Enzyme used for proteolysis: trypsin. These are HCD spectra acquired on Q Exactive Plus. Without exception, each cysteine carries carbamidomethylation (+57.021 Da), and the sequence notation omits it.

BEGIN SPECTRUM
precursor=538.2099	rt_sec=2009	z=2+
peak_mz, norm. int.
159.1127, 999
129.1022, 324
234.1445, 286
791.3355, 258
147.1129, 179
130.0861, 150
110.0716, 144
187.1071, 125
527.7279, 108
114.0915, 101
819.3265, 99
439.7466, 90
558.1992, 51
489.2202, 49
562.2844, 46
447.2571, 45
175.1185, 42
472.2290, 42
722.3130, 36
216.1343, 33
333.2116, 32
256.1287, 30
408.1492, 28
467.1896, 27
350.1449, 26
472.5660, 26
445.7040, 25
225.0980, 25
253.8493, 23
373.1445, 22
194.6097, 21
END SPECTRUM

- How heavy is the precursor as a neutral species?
  Computed: 1074.405 Da. Method: (m/z − 1.00728) × 2.

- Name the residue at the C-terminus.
  Lysine, K.

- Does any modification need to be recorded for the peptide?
  Yes - phosphorylation on S3.

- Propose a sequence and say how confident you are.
  SVS[Phospho]CDNVSK
Estimated probability: 0.99

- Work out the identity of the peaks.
  y_1-H2O at 129.1022; y_1-NH3 at 130.0861; y_1 at 147.1129; a_2 at 159.1127; b_2 at 187.1071; y_2-H2O at 216.1343; y_2 at 234.1445; b_3-H3PO4 at 256.1287; y_3 at 333.2116; y_8-H3PO4++ at 445.7040; y_4 at 447.2571; precursor-H3PO4++ at 489.2202; y_5 at 562.2844; y_6 at 722.3130; y_7-H3PO4 at 791.3355

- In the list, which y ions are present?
  y1, y2, y3, y4, y5 and y6.

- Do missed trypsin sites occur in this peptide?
  Missed sites: 0.

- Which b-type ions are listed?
  b2.

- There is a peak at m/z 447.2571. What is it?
  The peak at m/z 447.2571 belongs to y_4, i.e. the last 4 residues (NVSK), charge 1+.